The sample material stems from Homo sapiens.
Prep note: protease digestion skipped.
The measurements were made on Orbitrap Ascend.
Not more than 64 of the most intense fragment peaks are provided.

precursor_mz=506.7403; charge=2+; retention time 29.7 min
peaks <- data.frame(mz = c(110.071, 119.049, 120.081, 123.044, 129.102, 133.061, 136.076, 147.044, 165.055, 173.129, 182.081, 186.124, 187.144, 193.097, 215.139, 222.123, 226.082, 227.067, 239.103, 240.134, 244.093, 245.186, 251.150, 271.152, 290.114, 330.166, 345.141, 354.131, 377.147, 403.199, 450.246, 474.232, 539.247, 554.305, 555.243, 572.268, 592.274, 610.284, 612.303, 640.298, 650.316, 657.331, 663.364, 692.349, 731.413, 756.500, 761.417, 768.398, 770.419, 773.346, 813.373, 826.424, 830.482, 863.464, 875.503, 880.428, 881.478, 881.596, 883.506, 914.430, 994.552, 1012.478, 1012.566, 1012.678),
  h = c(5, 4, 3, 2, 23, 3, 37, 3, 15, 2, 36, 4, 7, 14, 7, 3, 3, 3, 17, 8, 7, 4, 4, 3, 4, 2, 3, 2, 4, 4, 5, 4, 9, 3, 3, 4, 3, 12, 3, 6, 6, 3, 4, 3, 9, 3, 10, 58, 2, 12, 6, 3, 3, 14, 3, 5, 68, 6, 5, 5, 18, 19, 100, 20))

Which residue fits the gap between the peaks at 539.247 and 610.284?
Here the gap is 71.037, a match for alanine (A) with its residue mass of 71.037.

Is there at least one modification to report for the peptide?
Yes, report cyclisation to pyroglutamate on the N-terminus.

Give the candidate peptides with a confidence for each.
[Gln->pyro-Glu]-QKYAGKDGY (firm, 99%)

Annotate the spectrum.
136.076: immonium Y, 182.081: y1, 222.123: b2-H2O, 239.103: y2, 240.134: b2, 354.131: y3, 403.199: b3, 474.232: b4, 539.247: y5, 592.274: y6-H2O, 610.284: y6, 773.346: y7, 1012.478: parent

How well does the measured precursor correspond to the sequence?
m/z (calc) = 506.7404; error = -0.1 ppm.

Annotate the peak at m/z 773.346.
It is y7 at m/z 773.346: the last 7 residues (YAGKDGY), charge 1+.